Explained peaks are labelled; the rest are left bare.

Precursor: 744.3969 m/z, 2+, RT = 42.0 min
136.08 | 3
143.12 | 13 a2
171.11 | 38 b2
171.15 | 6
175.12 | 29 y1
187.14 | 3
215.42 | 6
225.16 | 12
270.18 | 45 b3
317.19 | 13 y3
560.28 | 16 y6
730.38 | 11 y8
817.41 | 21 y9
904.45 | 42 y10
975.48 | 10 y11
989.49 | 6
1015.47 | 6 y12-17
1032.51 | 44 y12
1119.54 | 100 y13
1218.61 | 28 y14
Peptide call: VAVVSGASSGLGADAAR (prob. 99%)
Modified residues: none; Precursor error: +3.5 ppm; Share of listed intensity explained: 92%; Bond coverage: 11 of 16; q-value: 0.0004; Measured neutral mass: 1486.779 Da

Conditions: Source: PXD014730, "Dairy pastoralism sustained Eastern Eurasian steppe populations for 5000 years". Experimental condition: organism: Homo sapiens (ancient); material: dental calculus; extract: demineralized, SP3 protein extraction. Peptides were generated by digestion with trypsin. Measurements were performed with Q Exactive as the instrument.